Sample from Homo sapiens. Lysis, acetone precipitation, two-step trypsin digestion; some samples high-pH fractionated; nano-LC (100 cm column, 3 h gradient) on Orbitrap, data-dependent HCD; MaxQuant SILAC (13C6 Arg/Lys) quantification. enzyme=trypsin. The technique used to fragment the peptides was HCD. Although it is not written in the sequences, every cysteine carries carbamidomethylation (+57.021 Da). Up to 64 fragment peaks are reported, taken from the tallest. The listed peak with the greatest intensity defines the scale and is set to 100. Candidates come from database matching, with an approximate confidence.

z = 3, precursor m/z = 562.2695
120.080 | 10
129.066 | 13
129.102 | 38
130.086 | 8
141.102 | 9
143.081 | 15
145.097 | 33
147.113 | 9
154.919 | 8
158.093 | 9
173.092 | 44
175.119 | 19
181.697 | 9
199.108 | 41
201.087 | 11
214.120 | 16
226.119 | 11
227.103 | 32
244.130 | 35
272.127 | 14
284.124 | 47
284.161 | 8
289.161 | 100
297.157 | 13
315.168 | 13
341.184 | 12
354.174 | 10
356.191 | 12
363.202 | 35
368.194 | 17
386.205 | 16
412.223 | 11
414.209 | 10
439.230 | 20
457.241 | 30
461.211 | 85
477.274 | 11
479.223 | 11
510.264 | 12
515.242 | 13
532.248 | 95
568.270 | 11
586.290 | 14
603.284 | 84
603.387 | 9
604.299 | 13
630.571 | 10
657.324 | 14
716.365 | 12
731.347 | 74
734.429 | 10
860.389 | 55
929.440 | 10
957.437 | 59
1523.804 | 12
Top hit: TAAAAAAEAPEGAAAGDGGR
Confidence: 99%
Competing matches: none close
PTMs: none | Monoisotopic mass: 1683.7812 Da | Error: +3.2 ppm | Intensity explained: 76% | Bond coverage: 14 of 19 | Protein: Oxytocin receptor (OXTR, P30559) | Protein positions: 235-254
Assignments: [(289.161, "y3"), (532.248, "y6"), (461.211, "y5"), (603.284, "y7"), (731.347, "y9"), (957.437, "y11"), (860.389, "y10"), (284.124, "internal-PEG"), (173.092, "b2"), (199.108, "internal-PE-CO"), (244.130, "b3"), (145.097, "a2"), (227.103, "internal-PE"), (457.241, "b6"), (439.230, "b6-H2O"), (175.119, "y1"), (368.194, "b5-H2O"), (214.120, "internal-AAA"), (386.205, "b5"), (143.081, "internal-AA"), (657.324, "b8"), (129.066, "internal-GA"), (297.157, "b4-H2O"), (315.168, "b4"), (510.264, "b7-H2O"), (479.223, "y11 2+"), (226.119, "b3-H2O"), (201.087, "internal-AE"), (158.093, "y1-NH3")]